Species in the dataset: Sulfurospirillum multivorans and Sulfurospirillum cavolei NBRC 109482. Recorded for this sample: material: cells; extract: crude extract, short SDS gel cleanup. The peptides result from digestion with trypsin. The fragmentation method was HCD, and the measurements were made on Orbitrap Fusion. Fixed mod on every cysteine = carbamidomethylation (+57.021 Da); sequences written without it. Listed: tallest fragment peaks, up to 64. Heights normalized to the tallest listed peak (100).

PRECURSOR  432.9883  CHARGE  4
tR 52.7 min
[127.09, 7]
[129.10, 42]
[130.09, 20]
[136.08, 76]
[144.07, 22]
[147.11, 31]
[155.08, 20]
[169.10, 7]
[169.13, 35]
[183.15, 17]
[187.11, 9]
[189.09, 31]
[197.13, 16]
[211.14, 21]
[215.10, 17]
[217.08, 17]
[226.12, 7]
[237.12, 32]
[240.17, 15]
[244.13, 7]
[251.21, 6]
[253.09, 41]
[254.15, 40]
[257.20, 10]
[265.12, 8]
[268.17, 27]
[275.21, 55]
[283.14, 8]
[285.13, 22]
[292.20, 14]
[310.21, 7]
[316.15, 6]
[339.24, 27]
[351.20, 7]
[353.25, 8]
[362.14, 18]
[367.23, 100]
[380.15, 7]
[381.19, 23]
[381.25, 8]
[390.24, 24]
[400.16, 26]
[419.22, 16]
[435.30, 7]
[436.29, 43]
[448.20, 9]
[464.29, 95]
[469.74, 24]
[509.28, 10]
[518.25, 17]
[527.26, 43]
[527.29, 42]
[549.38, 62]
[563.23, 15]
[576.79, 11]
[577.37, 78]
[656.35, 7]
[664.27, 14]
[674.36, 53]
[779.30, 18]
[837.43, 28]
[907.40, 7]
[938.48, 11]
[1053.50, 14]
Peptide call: IPVGPLVDTYFHDKK (confidence 98%)
Formula: C82H125N19O22
Calculated mass: 1727.9247 Da
Share of listed intensity explained: 92%
Backbone bonds with an ion: 13 of 14
Protein: NH(3)-dependent NAD(+) synthetase (nadE, A0AA86AMJ9)
Order not fixed by the main ion series: I1-P2
Ions assigned: [(147.11, "y1"), (275.21, "y2"), (390.24, "y3"), (527.29, "y4"), (674.36, "y5"), (837.43, "y6"), (419.22, "y6++"), (938.48, "y7"), (469.74, "y7++"), (1053.50, "y8"), (527.26, "y8++"), (576.79, "y9++"), (211.14, "b2"), (310.21, "b3"), (367.23, "b4"), (464.29, "b5"), (577.37, "b6"), (129.10, "y1-H2O"), (130.09, "y1-NH3"), (257.20, "y2-H2O"), (187.11, "y3-NH3++"), (509.28, "y4-H2O"), (656.35, "y5-H2O"), (518.25, "y8-H2O++"), (292.20, "b3-H2O"), (183.15, "a2"), (339.24, "a4"), (436.29, "a5"), (549.38, "a6"), (127.09, "internal-GP-CO"), (155.08, "internal-GP"), (169.13, "internal-PV-CO"), (189.09, "internal-DT-CO"), (197.13, "internal-PV"), (215.10, "internal-VD"), (217.08, "internal-DT"), (237.12, "internal-TY-CO"), (244.13, "internal-DK"), (253.09, "internal-HD"), (254.15, "internal-PVG"), (265.12, "internal-TY"), (268.17, "internal-GPL"), (285.13, "internal-FH"), (316.15, "internal-VDT"), (351.20, "internal-PVGP"), (362.14, "internal-DTY-H2O"), (380.15, "internal-DTY"), (381.19, "internal-HDK"), (400.16, "internal-FHD"), (448.20, "internal-YFH"), (563.23, "internal-YFHD"), (136.08, "imm. Y")]